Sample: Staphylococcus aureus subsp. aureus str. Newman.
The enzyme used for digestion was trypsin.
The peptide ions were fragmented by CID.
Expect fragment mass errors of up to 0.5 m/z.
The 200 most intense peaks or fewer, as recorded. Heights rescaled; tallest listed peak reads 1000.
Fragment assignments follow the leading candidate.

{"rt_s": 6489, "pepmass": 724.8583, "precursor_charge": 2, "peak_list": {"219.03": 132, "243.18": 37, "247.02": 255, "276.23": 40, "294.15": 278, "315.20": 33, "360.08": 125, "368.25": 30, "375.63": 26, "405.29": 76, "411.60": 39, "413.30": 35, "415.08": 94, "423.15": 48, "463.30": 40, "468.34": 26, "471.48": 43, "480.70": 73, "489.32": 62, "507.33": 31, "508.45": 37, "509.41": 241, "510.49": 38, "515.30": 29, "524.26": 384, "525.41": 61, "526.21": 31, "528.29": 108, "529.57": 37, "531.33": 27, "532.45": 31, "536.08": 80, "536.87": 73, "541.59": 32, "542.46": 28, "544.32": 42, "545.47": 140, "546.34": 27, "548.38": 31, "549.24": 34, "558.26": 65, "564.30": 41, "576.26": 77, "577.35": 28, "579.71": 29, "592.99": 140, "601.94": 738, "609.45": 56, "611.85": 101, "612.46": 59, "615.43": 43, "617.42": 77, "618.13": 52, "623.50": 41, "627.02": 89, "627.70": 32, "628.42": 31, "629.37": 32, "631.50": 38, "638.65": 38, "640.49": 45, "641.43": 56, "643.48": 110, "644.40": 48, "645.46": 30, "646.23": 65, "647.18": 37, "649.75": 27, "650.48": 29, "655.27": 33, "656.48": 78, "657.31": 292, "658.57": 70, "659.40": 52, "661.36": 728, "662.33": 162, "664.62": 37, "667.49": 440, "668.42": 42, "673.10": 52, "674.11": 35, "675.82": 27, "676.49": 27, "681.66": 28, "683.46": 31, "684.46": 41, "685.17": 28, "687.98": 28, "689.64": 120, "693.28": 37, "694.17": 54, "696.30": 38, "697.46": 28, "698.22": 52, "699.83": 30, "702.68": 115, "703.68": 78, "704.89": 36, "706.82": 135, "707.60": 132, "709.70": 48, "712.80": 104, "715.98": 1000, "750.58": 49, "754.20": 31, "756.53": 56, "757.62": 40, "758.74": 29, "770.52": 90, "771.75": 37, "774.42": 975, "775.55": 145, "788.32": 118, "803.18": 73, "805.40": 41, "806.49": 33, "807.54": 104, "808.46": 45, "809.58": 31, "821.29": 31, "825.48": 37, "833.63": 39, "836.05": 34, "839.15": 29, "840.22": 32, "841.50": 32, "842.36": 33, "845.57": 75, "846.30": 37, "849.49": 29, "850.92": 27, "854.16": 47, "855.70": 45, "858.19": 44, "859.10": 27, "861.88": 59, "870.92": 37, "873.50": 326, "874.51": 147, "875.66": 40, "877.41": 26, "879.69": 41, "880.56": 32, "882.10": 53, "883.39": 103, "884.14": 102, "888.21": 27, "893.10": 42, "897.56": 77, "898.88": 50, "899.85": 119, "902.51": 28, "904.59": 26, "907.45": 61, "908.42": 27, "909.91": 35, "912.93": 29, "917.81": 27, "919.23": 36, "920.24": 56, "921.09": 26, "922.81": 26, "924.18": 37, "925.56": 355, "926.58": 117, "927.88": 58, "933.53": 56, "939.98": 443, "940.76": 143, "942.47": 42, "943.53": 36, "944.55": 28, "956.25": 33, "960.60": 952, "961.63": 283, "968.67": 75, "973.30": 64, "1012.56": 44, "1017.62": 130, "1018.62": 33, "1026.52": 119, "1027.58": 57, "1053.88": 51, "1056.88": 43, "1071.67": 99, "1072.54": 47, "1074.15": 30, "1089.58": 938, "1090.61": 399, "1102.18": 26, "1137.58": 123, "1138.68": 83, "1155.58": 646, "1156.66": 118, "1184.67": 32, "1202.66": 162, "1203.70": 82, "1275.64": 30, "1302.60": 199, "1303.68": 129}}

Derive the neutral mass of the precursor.
1447.702 Da, found by subtracting 1.00728 from the m/z and multiplying the difference by 2.

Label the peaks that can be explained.
294.15: y2 +FK, 423.15: y3 +E, 524.26: y4 +T, 661.36: y5 +H, 774.42: y6 +L, 873.50: y7 +V, 960.60: y8 +S, 1089.58: y9 +E, 545.47: y9++, 1202.66: y10 +I, 601.94: y10++, 667.49: y11++ +M, 247.02: b2 +DM, 360.08: b3 +I, 576.26: b5 +ES, 788.32: b7 +VL, 925.56: b8 +H, 1026.52: b9 +T, 1155.58: b10 +E, 1302.60: b11 +F, 276.23: y2-H2O, 942.47: y8-H2O, 1184.67: y10-H2O, 592.99: y10-H2O++, 558.26: b5-H2O, 657.31: b6-H2O, 907.45: b8-H2O, 1137.58: b10-H2O, 219.03: a2, 715.98: precursor-H2O++, 525.41: y4 isotope, 577.35: b5 isotope, 662.33: y5 isotope, 775.55: y6 isotope, 874.51: y7 isotope, 908.42: b8-H2O isotope, 926.58: b8 isotope, 961.63: y8 isotope, 1027.58: b9 isotope, 1090.61: y9 isotope, 1138.68: b10-H2O isotope, 1156.66: b10 isotope, 1203.70: y10 isotope, 1303.68: b11 isotope

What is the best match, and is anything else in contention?
1. DMIESVLHTEFK - 99%

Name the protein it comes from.
UDP-N-acetylmuramoyl-tripeptide--D-alanyl-D-alanine ligase (murF, A0A0H3KHX6), residues 122 to 133.

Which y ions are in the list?
y2, y3, y4, y5, y6, y7, y8, y9, y10 and y11.

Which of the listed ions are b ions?
b2, b3, b5, b7, b8, b9, b10 and b11.